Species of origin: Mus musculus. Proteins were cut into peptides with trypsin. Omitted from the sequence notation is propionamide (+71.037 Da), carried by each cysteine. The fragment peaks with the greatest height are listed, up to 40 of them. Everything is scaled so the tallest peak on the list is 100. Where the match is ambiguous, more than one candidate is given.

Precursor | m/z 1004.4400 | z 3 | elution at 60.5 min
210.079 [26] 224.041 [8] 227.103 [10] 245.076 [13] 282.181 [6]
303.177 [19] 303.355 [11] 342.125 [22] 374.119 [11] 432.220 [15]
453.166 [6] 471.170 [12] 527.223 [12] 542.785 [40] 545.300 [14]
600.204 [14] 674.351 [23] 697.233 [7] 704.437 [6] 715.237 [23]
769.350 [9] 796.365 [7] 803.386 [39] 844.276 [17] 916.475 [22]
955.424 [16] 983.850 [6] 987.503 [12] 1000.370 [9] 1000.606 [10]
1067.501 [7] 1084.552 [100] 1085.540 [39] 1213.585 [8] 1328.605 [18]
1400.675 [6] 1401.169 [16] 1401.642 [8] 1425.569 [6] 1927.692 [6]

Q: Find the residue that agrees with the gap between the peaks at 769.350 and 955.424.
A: They sit 186.074 apart, and that matches tryptophan (W) (residue mass 186.079).

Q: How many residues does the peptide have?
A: The peptide has 24 residues.

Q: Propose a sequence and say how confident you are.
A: {"LPQWDEWEPEDEEDEPALEELEQR": "very high, 99%"}

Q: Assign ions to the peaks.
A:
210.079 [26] [?] 224.041 [8] [?] 227.103 [10] [internal-EP] 245.076 [13] [internal-DE] 282.181 [6] [internal-PAL]
303.177 [19] [y(2)] 303.355 [11] [?] 342.125 [22] [internal-PED] 374.119 [11] [internal-EDE] 432.220 [15] [y(3)]
453.166 [6] [?] 471.170 [12] [internal-EPED] 527.223 [12] [internal-PQWD] 542.785 [40] [y(9)++] 545.300 [14] [y(4)]
600.204 [14] [?] 674.351 [23] [y(5)] 697.233 [7] [?] 704.437 [6] [?] 715.237 [23] [internal-PEDEED]
769.350 [9] [b(6)] 796.365 [7] [?] 803.386 [39] [y(6)] 844.276 [17] [?] 916.475 [22] [y(7)]
955.424 [16] [b(7)] 983.850 [6] [?] 987.503 [12] [y(8)] 1000.370 [9] [?] 1000.606 [10] [?]
1067.501 [7] [?] 1084.552 [100] [y(9)] 1085.540 [39] [?] 1213.585 [8] [y(10)] 1328.605 [18] [?]
1400.675 [6] [?] 1401.169 [16] [?] 1401.642 [8] [?] 1425.569 [6] [b(11)] 1927.692 [6] [?]

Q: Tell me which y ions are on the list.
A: y2, y3, y4, y5, y6, y7, y8, y9 and y10.